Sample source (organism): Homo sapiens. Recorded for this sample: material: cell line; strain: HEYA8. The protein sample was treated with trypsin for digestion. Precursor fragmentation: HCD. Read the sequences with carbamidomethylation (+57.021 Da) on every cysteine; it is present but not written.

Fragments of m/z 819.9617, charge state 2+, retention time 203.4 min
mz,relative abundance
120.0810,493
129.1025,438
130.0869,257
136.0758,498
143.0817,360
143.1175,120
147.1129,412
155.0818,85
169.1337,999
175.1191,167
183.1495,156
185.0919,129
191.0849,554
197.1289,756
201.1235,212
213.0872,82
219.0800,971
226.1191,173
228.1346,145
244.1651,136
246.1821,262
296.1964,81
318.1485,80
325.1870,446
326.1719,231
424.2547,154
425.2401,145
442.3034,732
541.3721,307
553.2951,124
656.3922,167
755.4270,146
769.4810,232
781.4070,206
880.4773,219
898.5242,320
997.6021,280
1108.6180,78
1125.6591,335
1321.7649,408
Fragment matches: {"147.1129": "y_1 +K", "246.1821": "y_2 +V", "442.3034": "y_4 +PV", "541.3721": "y_5 +V", "656.3922": "y_6 +D", "769.4810": "y_7 +L", "898.5242": "y_8 +Q[Deamidated]", "997.6021": "y_9 +V", "1125.6591": "y_10 +Q", "1321.7649": "y_12 +PV", "219.0800": "b_2 +SM", "318.1485": "b_3 +V", "129.1025": "y_1-H2O", "130.0869": "y_1-NH3", "1108.6180": "y_10-NH3", "191.0849": "a_2", "169.1337": "VP-CO internal", "197.1289": "VP internal", "228.1346": "VQ internal", "296.1964": "VPV internal", "325.1870": "PVQ internal", "424.2547": "VPVQ internal", "425.2401": "LDVP internal", "553.2951": "PVQVQ[Deamidated] internal"}
Likeliest peptide: SMVPVQVQ[Deamidated]LDVPVVK, probability 99%
Chemical formula: C74H127N17O22S | Error: +1.6 ppm | Source protein: Regulator of chromosome condensation (RCC1, P18754) | Protein positions: 162-176 | Taxon: Homo sapiens | Neutral mass: 1637.909 Da